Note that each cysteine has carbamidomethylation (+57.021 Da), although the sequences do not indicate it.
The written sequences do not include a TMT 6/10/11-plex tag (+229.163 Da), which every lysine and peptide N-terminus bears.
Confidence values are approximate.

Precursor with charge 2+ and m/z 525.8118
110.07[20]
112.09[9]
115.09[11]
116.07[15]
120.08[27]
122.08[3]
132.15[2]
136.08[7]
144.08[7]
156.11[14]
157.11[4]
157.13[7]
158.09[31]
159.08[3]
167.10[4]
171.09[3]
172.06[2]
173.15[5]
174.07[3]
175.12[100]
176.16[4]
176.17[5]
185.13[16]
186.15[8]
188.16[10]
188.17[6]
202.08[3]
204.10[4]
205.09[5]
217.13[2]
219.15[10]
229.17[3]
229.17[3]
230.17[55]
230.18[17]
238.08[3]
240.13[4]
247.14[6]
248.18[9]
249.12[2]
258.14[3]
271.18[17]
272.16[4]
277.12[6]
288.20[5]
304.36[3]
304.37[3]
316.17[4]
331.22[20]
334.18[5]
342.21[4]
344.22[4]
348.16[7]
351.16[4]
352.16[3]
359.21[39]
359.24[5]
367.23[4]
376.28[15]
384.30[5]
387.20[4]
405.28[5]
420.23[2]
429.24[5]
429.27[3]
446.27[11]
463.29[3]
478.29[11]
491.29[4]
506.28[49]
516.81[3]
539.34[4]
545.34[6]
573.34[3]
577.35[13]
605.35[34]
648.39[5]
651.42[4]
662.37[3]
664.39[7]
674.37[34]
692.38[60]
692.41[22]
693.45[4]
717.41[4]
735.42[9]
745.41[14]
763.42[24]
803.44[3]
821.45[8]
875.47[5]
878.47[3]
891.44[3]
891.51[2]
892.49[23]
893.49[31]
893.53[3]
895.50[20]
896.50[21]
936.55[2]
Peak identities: 175.12 (y_1); 692.38 (b_4); 230.17 (cleaved tag); 506.28 (b_2); 359.21 (b_1); 605.35 (b_3); 674.37 (b_4-H2O); 158.09 (y_1-NH3); 120.08 (imm F); 763.42 (b_5); 692.41 (y_6); 331.22 (a_1); 271.18 (y_2-NH3); 185.13 (internal AL); 745.41 (b_5-H2O); 577.35 (a_3); 446.27 (y_4); 478.29 (a_2); 219.15 (internal FV-CO); 112.09 (imm R-NH3); 735.42 (a_5); 157.13 (internal AL-CO); 664.39 (a_4); 545.34 (y_5); 247.14 (internal FV); 334.18 (internal FVS); 359.24 (y_3); 429.24 (y_4-NH3); 288.20 (y_2); 316.17 (internal FVS-H2O); 342.21 (y_3-NH3); 157.11 (y_1-H2O); 272.16 (internal SAL); 240.13 (internal VSA-H2O); 159.08 (internal SA); 258.14 (internal VSA); 516.81 (parent-H2O++)
Candidate peptides:
#1 EFVSALR (confident)
Modifications: only the fixed ones; Measured neutral mass: 1049.609 Da

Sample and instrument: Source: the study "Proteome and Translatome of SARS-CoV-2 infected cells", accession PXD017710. The biological source of the sample is Homo sapiens. Recorded for this sample: run type: fraction series; material: cells; fraction: 5. The protein sample was treated with trypsin for digestion. The instrument in this experiment was Q Exactive HF; ions were fragmented by HCD.